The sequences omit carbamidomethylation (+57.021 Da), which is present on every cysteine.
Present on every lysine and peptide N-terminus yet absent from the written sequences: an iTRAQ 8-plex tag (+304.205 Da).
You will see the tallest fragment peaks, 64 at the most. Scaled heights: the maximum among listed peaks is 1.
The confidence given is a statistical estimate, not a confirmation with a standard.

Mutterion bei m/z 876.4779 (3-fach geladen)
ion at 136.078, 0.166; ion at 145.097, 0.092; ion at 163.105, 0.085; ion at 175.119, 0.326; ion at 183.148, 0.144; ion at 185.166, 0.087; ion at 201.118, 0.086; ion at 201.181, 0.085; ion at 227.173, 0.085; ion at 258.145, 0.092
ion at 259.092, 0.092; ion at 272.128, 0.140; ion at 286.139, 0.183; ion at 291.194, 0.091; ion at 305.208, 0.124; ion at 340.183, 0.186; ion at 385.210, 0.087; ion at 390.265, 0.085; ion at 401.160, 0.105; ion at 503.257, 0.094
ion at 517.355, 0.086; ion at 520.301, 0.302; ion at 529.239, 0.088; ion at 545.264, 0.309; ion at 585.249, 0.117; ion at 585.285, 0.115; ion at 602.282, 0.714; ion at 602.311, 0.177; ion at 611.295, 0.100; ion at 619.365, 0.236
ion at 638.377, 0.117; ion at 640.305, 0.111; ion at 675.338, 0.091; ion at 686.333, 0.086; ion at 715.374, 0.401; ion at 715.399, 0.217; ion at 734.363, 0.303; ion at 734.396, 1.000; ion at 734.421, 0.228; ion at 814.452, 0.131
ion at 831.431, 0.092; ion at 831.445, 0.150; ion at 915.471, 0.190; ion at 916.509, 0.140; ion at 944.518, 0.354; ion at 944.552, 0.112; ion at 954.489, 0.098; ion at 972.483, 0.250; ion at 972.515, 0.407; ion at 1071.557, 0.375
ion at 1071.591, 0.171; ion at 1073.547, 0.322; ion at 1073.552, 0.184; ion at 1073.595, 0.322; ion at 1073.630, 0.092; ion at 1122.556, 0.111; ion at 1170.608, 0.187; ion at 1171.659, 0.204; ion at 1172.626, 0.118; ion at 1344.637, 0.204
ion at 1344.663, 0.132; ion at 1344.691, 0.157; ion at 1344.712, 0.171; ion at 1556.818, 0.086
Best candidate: TNVDPIEVGDIVVGTVLGPGSER
Reliability: very high
Theoretical neutral mass: 2626.4121 Da
Precursor mass error: -0.1 ppm
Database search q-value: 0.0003
Measured neutral mass: 2626.412 Da
Fragment assignments: y1 +R = 175.119 | y5 = 545.264 | y6 +G = 602.282 | y7 +L = 715.374 | y8 +V = 814.452 | y9 +T = 915.471 | y10 +G = 972.515 | y11 +V = 1071.591 | b2 +TN = 520.301 | b3 +V = 619.365 | b4 +D = 734.396 | b5 +P = 831.445 | b6 +I = 944.552 | b7 +E = 1073.595 | b8 +V = 1172.626 | b10 +GD = 1344.691 | b12 +IV = 1556.818 | y10-H2O = 954.489 | internal-VGT = 258.145 | internal-EVG = 286.139 | internal-PIE = 340.183 | internal-VGDI = 385.210

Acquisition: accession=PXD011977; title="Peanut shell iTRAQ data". Taxonomy: Arachis hypogaea. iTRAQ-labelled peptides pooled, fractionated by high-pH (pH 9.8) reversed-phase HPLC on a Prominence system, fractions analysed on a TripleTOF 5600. Experimental condition: run type: fraction series; material: shell; extract: high-pH reversed-phase peptide fraction; itraq channels: mixed treatment conditions. Digested with trypsin. Acquisition was done on TripleTOF 5600.